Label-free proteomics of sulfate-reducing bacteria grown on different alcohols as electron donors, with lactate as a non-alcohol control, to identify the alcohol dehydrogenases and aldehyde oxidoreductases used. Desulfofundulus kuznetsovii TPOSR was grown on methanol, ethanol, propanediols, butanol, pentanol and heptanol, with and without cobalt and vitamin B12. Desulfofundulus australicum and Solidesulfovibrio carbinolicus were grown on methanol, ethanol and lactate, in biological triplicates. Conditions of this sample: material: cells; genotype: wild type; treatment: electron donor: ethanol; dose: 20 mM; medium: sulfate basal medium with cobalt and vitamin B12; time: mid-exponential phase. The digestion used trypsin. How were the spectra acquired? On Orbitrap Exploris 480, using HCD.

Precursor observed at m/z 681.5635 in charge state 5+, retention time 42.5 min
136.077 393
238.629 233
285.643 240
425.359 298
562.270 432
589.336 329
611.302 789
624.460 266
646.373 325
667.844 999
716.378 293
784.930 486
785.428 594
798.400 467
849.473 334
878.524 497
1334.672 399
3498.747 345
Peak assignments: 878.524 (y7), 589.336 (y10^2), 784.930 (y13^2), 611.302 (b11^2), 1334.672 (b12), 667.844 (b12^2), 716.378 (b13^2), 136.077 (Imm-Y), 785.428 (y13^2 iso1)
Peptide: LAHADDRLDDVLPYLQDYLALDPLKHEVR - low, 60%
Precursor neutral mass: 3402.781 Da